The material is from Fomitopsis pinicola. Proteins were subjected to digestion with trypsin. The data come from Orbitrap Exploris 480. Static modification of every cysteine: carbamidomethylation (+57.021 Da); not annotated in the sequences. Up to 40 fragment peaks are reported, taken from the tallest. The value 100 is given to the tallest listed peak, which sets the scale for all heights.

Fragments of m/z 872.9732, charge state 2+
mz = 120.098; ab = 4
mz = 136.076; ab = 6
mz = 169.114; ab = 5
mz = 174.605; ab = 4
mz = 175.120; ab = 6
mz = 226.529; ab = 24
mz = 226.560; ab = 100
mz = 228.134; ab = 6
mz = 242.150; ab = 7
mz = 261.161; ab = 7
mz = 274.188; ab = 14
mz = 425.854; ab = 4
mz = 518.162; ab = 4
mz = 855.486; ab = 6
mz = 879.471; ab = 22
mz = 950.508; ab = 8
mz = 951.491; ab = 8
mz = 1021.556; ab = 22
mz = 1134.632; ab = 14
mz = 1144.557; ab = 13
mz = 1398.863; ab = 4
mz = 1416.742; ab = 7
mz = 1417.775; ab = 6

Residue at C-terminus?
Arginine (R).

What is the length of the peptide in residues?
It contains 16 residues.

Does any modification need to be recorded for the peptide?
No modifications to list.

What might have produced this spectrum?
1. LQSPNALAAPFVFDVR: almost certain

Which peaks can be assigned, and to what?
y1 at 175.120; b2 at 242.150; y2 at 274.188; y7 at 879.471; y8 at 950.508; y9 at 1021.556; y10 at 1134.632